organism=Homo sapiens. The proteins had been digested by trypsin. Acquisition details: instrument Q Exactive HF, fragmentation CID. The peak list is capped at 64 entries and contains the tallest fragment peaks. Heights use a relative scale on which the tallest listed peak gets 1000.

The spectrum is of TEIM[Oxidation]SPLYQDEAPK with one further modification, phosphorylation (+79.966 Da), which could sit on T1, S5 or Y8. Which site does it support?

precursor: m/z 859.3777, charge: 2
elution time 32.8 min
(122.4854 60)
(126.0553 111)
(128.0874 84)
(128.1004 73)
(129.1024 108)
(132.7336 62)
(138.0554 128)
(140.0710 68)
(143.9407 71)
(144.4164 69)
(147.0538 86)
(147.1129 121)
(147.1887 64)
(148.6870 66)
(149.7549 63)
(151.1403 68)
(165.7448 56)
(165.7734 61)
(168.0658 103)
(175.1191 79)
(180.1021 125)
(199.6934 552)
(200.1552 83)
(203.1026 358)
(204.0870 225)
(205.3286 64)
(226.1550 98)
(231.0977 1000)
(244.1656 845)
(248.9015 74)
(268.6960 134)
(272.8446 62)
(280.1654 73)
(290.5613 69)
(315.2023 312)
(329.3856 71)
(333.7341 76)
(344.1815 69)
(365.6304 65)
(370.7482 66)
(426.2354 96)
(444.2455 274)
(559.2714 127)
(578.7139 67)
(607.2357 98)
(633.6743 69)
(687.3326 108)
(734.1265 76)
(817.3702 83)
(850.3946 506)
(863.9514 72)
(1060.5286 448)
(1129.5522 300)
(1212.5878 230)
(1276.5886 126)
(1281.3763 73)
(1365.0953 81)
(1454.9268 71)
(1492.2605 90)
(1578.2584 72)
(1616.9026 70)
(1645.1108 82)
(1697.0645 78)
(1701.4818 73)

A modification at S5 accounts for y7 at 850.3946 and y9 at 1060.5286, whereas one at Y8 does not. The site that agrees with b2 at 231.0977 and b3 at 344.1815 is S5 and not T1. With the modification at S5, the peptide reads TEIM[Oxidation]S[Phospho]PLYQDEAPK.

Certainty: 0.99
What each peak is:
y1	147.1129
y2	244.1656
y3	315.2023
y4	444.2455
y5	559.2714
y6	687.3326
y7	850.3946
y9	1060.5286
b2	231.0977
b3	344.1815
y1-H2O	129.1024
y2-H2O	226.1550
y4-H2O	426.2354
y10-H3PO4	1129.5522
y11-H3PO4	1276.5886
a2	203.1026